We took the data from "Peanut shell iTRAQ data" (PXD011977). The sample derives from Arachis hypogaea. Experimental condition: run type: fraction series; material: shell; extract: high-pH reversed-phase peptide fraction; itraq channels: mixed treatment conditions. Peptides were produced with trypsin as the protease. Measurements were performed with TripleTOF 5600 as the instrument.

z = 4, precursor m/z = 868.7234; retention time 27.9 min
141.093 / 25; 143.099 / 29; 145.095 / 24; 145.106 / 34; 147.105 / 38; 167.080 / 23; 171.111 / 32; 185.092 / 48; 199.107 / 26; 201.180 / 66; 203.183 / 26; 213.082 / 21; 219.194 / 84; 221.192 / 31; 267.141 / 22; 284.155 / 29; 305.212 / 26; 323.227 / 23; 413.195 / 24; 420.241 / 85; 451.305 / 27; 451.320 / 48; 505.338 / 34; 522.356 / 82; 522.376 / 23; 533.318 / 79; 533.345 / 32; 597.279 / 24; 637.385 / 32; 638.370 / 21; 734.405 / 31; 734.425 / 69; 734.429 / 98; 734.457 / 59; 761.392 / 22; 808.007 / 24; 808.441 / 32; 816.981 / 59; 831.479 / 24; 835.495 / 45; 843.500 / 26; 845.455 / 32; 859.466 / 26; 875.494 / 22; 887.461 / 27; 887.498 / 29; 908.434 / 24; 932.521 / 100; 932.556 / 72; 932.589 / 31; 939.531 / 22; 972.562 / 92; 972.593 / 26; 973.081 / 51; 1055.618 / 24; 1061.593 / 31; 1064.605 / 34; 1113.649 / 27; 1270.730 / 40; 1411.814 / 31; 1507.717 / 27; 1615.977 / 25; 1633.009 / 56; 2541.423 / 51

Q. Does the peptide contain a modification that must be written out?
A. Reportable modification: yes; an iTRAQ 8-plex tag on the N-terminus, an iTRAQ 8-plex tag on K9 and an iTRAQ 8-plex tag on K24.

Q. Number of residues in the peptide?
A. It contains 24 residues.

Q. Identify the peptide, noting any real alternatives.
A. [iTRAQ8plex]-DLPQELLSK[iTRAQ8plex]PVDPSPSVEPTPDAK[iTRAQ8plex]
Posterior probability: 99%

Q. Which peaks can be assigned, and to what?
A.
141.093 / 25 [?]; 143.099 / 29 [?]; 145.095 / 24 [?]; 145.106 / 34 [?]; 147.105 / 38 [?]; 167.080 / 23 [internal PS-H2O]; 171.111 / 32 [?]; 185.092 / 48 [internal PS]; 199.107 / 26 [internal PT]; 201.180 / 66 [?]; 203.183 / 26 [?]; 213.082 / 21 [?]; 219.194 / 84 [?]; 221.192 / 31 [?]; 267.141 / 22 [?]; 284.155 / 29 [?]; 305.212 / 26 [intact tag]; 323.227 / 23 [?]; 413.195 / 24 [?]; 420.241 / 85 [b1]; 451.305 / 27 [?]; 451.320 / 48 [y1]; 505.338 / 34 [a2]; 522.356 / 82 [y2]; 522.376 / 23 [?]; 533.318 / 79 [b2]; 533.345 / 32 [?]; 597.279 / 24 [?]; 637.385 / 32 [y3]; 638.370 / 21 [?]; 734.405 / 31 [?]; 734.425 / 69 [?]; 734.429 / 98 [y4]; 734.457 / 59 [?]; 761.392 / 22 [?]; 808.007 / 24 [?]; 808.441 / 32 [?]; 816.981 / 59 [b9++]; 831.479 / 24 [?]; 835.495 / 45 [y5]; 843.500 / 26 [?]; 845.455 / 32 [?]; 859.466 / 26 [?]; 875.494 / 22 [?]; 887.461 / 27 [b5]; 887.498 / 29 [?]; 908.434 / 24 [?]; 932.521 / 100 [y6]; 932.556 / 72 [?]; 932.589 / 31 [?]; 939.531 / 22 [?]; 972.562 / 92 [b12++]; 972.593 / 26 [?]; 973.081 / 51 [?]; 1055.618 / 24 [b14-H2O++]; 1061.593 / 31 [y7]; 1064.605 / 34 [b14++]; 1113.649 / 27 [b7]; 1270.730 / 40 [b18++]; 1411.814 / 31 [?]; 1507.717 / 27 [?]; 1615.977 / 25 [b9-NH3]; 1633.009 / 56 [b9]; 2541.423 / 51 [?]